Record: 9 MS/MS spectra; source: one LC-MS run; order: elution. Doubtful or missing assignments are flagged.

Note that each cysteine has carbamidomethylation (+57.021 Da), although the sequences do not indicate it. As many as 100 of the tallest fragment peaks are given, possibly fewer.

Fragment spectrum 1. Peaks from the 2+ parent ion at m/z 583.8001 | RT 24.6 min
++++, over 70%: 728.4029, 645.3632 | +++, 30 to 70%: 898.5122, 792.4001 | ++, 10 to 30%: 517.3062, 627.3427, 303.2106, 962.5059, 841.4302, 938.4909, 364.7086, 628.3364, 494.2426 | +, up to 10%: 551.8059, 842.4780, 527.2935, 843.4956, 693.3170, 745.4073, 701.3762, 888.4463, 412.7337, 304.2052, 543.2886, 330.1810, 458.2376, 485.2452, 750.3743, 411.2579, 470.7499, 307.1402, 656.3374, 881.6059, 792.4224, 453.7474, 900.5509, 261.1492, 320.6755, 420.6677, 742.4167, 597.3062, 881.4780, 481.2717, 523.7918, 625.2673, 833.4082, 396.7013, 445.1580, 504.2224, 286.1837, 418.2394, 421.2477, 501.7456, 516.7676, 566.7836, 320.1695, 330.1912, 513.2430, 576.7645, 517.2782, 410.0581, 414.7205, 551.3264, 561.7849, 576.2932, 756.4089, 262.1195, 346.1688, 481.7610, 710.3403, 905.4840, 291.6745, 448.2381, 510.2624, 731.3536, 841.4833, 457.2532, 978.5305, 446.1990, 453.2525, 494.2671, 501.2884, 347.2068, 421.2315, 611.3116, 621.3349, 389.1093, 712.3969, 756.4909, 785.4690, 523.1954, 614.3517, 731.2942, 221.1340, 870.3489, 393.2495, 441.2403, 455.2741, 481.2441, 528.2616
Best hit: GFGLM(+15.99)QVDKR, probability 0.99
Bonds covered: 7 of 9 | Measured neutral mass: 1165.586 Da | Order not shown by the fragments: G1-F2, K9-R10
Fragment matches: y6-CH4SO = 728.4029, y5 = 645.3632, y8-CH4SO = 898.5122, y6 = 792.4001, y4 = 517.3062, y2 = 303.2106, y8 = 962.5059, y5-NH3 = 628.3364, precursor-CH4SO²⁺ = 551.8059, y7-NH3 = 888.4463, b5-CH4SO = 458.2376, y6²⁺ = 396.7013, b5-H2O = 504.2224, y2-NH3 = 286.1837, y3 = 418.2394, y7-CH4SO²⁺ = 421.2477, b3 = 262.1195, y8²⁺ = 481.7610, y7 = 905.4840, b7-H2O = 731.3536, y7-CH4SO = 841.4833, y7²⁺ = 453.2525

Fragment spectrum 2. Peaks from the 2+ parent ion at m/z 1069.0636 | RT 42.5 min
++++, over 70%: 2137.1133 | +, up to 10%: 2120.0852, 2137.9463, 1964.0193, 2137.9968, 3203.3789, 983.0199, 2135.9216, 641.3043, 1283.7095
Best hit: TAHMTVNVQGPPEKPVIYR, probability 0.60; else another sequence or form, probability 0.40
Measured neutral mass: 2136.113 Da
Fragment matches: precursor = 2137.1133, y17²⁺ = 983.0199, b6 = 641.3043, y11 = 1283.7095

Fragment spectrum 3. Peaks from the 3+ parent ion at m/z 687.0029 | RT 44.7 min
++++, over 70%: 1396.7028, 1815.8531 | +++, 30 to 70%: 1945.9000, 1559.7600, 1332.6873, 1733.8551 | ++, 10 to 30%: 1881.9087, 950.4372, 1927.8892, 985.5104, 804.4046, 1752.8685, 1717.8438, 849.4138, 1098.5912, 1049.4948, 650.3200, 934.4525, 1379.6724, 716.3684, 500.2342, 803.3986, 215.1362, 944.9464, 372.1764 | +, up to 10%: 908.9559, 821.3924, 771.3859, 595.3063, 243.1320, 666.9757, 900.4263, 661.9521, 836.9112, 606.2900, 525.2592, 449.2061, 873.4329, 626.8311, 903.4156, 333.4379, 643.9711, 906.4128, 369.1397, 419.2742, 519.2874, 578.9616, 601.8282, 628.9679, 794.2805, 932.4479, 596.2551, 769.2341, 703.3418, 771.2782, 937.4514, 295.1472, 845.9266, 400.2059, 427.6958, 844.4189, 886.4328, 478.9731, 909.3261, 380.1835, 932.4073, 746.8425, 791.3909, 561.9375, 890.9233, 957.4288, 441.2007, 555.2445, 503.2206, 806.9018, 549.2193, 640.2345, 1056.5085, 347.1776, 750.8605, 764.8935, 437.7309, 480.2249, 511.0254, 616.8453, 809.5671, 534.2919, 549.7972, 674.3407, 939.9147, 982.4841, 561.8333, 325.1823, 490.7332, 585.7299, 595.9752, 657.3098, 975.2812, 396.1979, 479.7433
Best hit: LEEQYPHIVM(+15.99)SNNAELR, probability 0.99
Bonds covered: 11 of 16 | Measured neutral mass: 2057.987 Da | Order not shown by the fragments: N12-R17
Fragment matches: y12 = 1396.7028, y16 = 1945.9000, y13 = 1559.7600, y16-CH4SO = 1881.9087, y8 = 950.4372, y16-H2O = 1927.8892, y9-CH4SO = 985.5104, y15-CH4SO = 1752.8685, y10-CH4SO = 1098.5912, y9 = 1049.4948, y11²⁺ = 650.3200, y12-NH3 = 1379.6724, y6 = 716.3684, b4 = 500.2342, y7 = 803.3986, a2 = 215.1362, b3 = 372.1764, y13-H2O²⁺ = 771.3859, b2 = 243.1320, y15-NH3²⁺ = 900.4263, y15³⁺ = 606.2900, y9²⁺ = 525.2592, b7²⁺ = 449.2061, y14²⁺ = 844.4189, y8-CH4SO = 886.4328, y8-H2O = 932.4073

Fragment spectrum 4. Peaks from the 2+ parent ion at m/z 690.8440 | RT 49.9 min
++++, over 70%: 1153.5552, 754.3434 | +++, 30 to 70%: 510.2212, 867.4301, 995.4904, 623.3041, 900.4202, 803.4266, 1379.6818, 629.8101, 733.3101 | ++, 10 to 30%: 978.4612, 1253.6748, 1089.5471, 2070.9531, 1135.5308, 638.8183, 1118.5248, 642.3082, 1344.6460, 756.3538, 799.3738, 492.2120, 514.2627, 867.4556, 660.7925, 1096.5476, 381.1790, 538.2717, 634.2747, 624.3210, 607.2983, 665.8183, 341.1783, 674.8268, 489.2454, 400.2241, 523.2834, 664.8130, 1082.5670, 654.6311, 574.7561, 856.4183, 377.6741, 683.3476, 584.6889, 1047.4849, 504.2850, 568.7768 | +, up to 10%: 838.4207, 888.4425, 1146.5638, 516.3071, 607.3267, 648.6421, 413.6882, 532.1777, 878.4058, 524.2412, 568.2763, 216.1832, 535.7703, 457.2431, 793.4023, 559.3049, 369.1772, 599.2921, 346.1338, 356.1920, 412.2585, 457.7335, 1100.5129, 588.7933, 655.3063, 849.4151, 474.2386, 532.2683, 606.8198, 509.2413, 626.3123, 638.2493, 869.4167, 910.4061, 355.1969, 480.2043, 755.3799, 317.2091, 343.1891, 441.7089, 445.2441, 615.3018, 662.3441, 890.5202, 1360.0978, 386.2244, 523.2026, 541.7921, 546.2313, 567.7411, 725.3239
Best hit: NLGTQLMLEM(+15.99)SK, probability 0.99
Bonds covered: 7 of 11 | Measured neutral mass: 1379.673 Da | Order not shown by the fragments: N1-L2, G3-T4, M10-K12
Fragment matches: y10 = 1153.5552, y6 = 754.3434, y4 = 510.2212, y7 = 867.4301, y8 = 995.4904, y5 = 623.3041, y7-CH4SO = 803.4266, y8-NH3 = 978.4612, y4-H2O = 492.2120, b5 = 514.2627, y3 = 381.1790, y8-H2O²⁺ = 489.2454, y6²⁺ = 377.6741, y10-H2O²⁺ M+1 = 568.7768, y10-H2O²⁺ = 568.2763, y5-CH4SO = 559.3049, b4-NH3 = 369.1772, y7-H2O = 849.4151, TQLM internal = 474.2386

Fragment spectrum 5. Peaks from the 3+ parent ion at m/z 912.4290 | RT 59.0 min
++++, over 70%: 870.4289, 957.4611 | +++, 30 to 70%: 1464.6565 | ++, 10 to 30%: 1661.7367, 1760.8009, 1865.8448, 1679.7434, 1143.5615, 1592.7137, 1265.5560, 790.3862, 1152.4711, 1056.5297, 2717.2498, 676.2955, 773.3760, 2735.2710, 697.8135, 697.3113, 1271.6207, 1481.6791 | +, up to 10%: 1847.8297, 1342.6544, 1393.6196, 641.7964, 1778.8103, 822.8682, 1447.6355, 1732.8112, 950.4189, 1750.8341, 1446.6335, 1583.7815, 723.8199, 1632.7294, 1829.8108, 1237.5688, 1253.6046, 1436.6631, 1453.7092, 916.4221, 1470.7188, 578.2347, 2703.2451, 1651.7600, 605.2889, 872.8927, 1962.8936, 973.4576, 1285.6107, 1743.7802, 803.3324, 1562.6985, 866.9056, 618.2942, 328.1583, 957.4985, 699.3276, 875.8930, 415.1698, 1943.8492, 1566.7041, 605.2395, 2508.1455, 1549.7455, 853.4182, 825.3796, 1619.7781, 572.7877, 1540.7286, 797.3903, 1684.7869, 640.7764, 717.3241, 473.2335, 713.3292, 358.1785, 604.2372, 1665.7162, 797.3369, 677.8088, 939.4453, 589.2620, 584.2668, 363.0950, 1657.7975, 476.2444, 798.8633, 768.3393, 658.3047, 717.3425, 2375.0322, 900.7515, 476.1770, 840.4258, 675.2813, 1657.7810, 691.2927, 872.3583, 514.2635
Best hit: NYHYVICSDLQAQSVSPPAEDSVR, probability 0.99
Bonds covered: 15 of 23 | Measured neutral mass: 2734.265 Da | Order not shown by the fragments: N1-H3, V5-I6, S8-D9, P18-A19, D21-R24
Fragment matches: y8 = 870.4289, y9 = 957.4611, b12 = 1464.6565, b14-H2O = 1661.7367, b15-H2O = 1760.8009, b16 = 1865.8448, b14 = 1679.7434, y11 = 1143.5615, b13 = 1592.7137, b10 = 1265.5560, b6 = 790.3862, b9 = 1152.4711, y10 = 1056.5297, y7 = 773.3760, precursor = 2735.2710, b11²⁺ M+1 = 697.8135, b11²⁺ = 697.3113, y12 = 1271.6207, b16-H2O = 1847.8297, y13 = 1342.6544, b11 = 1393.6196, b15 = 1778.8103, b12-NH3 = 1447.6355, b7 = 950.4189, b12-H2O = 1446.6335, b12-H2O²⁺ = 723.8199, a10 = 1237.5688, y12-H2O = 1253.6046, a12 = 1436.6631, y14 = 1470.7188, b4 = 578.2347, y5 = 605.2889, b17 = 1962.8936, QAQ internal = 328.1583, b3 = 415.1698, y9-H2O = 939.4453, CSD internal = 363.0950, y4 = 476.2444, ICSD internal = 476.1770

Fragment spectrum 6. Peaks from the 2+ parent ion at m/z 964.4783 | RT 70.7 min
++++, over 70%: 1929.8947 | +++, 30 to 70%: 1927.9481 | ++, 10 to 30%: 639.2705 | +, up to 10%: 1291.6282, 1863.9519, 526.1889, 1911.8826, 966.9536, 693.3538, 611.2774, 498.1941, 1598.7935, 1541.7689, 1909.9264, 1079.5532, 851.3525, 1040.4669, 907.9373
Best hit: EIALWFKPEEM(+15.99)VEYK, probability 0.60; else another sequence or form, probability 0.40
Measured neutral mass: 1926.942 Da
Fragment matches: precursor = 1927.9481, y8 = 1040.4669

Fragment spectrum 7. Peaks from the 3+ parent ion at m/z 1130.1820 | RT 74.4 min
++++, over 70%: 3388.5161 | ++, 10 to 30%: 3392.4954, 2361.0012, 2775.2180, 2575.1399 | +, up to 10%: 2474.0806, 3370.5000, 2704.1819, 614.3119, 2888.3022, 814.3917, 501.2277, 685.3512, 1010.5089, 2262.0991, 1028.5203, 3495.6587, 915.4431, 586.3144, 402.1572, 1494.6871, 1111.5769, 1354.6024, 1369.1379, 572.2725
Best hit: SGGAEVLAETLTPGESAFVEDEGAHEGDESIER, probability 0.60; else another sequence or form, probability 0.40
Measured neutral mass: 3387.524 Da
Fragment matches: precursor = 3388.5161, y22 = 2361.0012, y26 = 2775.2180, y24 = 2575.1399, y23 = 2474.0806, y25 = 2704.1819, b7 = 614.3119, y27 = 2888.3022, b9 = 814.3917, b6 = 501.2277, b8 = 685.3512, b11-H2O = 1010.5089, b11 = 1028.5203, b10 = 915.4431, a7 = 586.3144, b5 = 402.1572

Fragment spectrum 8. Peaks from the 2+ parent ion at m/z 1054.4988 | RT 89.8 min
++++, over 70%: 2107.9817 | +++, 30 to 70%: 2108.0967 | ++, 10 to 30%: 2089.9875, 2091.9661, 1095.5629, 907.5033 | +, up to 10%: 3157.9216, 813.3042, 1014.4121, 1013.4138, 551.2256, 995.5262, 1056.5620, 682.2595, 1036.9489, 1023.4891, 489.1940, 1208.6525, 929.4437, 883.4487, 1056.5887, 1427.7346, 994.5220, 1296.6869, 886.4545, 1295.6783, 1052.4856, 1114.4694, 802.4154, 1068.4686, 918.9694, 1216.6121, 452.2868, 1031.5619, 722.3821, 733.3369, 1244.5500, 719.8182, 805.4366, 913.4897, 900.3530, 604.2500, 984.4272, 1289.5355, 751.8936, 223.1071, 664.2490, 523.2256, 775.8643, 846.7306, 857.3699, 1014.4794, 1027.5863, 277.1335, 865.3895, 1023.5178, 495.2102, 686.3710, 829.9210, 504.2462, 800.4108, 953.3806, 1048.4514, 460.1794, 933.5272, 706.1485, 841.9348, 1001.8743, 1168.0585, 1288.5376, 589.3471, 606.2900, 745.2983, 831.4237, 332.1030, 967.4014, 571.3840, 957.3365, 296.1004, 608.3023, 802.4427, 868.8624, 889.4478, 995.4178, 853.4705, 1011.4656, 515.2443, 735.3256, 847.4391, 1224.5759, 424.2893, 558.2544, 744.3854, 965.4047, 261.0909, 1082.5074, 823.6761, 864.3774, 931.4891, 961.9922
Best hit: SYGGWMMSLTSSVNSM(+15.99)LLK, probability 0.99
Bonds covered: 9 of 18 | Measured neutral mass: 2106.983 Da | Order not shown by the fragments: S1-Y2, G3-W5, V13-K19
Fragment matches: precursor = 2107.9817, y10 = 1095.5629, y8 = 907.5033, b7 = 813.3042, b9 M+1 = 1014.4121, b9 = 1013.4138, b5 = 551.2256, b6 = 682.2595, y11 = 1208.6525, y17²⁺ = 929.4437, y9 = 994.5220, y12 M+1 = 1296.6869, y12 = 1295.6783, b10 = 1114.4694, b8 = 900.3530, b12 M+1 = 1289.5355, a2 = 223.1071, b6-H2O = 664.2490, a5 = 523.2256, b12 = 1288.5376, y5-H2O = 589.3471, y7-H2O = 802.4427, b9-H2O = 995.4178

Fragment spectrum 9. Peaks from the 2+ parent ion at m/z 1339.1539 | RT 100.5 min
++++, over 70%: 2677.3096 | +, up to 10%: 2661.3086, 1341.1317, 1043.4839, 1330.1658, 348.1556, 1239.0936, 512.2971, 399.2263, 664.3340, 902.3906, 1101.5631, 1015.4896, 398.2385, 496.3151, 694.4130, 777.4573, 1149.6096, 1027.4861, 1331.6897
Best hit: SLM(+15.99)EPAEQLSELWAAEVLDMASIK, probability 0.60; else another sequence or form, probability 0.40
Measured neutral mass: 2676.293 Da
Fragment matches: precursor = 2677.3096, precursor-H2O²⁺ = 1330.1658, b3 = 348.1556, y22²⁺ = 1239.0936, y6 = 664.3340, b8 = 902.3906, b9 = 1015.4896

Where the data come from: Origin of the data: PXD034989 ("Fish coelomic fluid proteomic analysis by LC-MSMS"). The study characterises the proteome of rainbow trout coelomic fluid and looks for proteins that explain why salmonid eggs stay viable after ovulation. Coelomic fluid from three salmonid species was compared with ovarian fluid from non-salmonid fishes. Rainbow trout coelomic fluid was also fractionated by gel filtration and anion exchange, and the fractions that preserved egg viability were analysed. Cleavage enzyme: trypsin. The peptides were measured on timsTOF Pro.